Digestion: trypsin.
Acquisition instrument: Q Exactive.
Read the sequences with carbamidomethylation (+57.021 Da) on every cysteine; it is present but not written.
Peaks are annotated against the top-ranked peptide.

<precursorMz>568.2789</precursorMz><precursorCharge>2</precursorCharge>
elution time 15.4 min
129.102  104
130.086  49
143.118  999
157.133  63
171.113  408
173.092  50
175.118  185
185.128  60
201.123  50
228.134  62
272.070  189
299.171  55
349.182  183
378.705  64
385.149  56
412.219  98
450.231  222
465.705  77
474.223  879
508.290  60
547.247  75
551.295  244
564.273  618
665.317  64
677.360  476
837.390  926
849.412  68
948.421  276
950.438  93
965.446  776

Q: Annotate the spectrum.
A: 175.118 y1 +R, 349.182 y3 +SS, 450.231 y4 +T, 564.273 y5 +N, 677.360 y6 +L, 837.390 y7 +C, 965.446 y8 +Q, 171.113 b2 +AV, 299.171 b3 +Q, 547.247 y5-17, 948.421 y8-17, 474.223 y8-18^2, 143.118 a2, 228.134 int. VQ

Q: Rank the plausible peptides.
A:
  AVQCLNTSSR (prob. 0.99)

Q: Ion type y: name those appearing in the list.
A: y1, y3, y4, y5, y6, y7 and y8.

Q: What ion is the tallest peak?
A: m/z 143.118 = a2; the first 2 residues (AV), charge 1+, minus CO.

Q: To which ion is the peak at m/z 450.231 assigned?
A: It is y4 at m/z 450.231: the last 4 residues (TSSR), charge 1+.